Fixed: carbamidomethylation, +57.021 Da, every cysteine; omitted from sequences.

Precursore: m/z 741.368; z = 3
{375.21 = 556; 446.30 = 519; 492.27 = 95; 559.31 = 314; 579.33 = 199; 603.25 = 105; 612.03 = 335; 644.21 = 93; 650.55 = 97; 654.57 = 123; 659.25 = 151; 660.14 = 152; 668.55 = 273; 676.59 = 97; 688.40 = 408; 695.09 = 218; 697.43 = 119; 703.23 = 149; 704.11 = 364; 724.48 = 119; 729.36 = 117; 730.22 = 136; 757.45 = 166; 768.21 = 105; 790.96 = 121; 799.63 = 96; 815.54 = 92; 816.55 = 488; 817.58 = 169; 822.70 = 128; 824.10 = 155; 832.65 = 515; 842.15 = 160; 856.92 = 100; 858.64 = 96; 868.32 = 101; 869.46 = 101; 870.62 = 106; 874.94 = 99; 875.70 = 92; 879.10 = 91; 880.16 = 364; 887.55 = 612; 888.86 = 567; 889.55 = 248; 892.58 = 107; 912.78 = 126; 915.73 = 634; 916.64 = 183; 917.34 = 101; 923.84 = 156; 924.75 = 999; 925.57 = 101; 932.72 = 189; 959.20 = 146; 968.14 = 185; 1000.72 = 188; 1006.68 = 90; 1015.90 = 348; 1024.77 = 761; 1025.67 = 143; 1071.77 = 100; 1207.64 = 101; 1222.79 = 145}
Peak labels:
- 375.21: y3+
- 446.30: y4+
- 559.31: y5+
- 688.40: y6+
- 816.55: y7+
- 887.55: y8+
- 1000.72: y9+
- 1071.77: y10+
- 822.70: y15++
- 492.27: b4+
- 579.33: b5+
- 892.58: b8+
- 612.03: b11++
- 668.55: b12++
- 704.11: b13++
- 768.21: b14++
- 832.65: b15++
- 888.86: b16++
- 924.75: b17++
- 968.14: b18++
- 1024.77: b19++
- 880.16: b16-H2O++
- 817.58: y7+ iso1
Suggested sequence: KESFSPSEMQAIAQELASLR (confidence 99%)
Modifications: none | Molecular formula: C95H156N26O33S | Bonds covered: 13 of 19 | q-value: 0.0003 | Source protein: UPF0435 protein YfkK (yfkK, O35019) | Residues: 51-70 | Residues whose order the peaks leave open: K1-F4, P6-E8, M9-Q10

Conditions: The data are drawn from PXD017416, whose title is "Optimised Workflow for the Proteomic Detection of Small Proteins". This one is from Bacillus subtilis subsp. subtilis str. 168. Conditions of this sample: strain: 168 trp+; material: cells (intracellular proteins); extract: Arg-C digest; method: LTQ Orbitrap Elite, CID. Fragmentation used: CID. The fragment scans are low resolution (about ±0.5 m/z).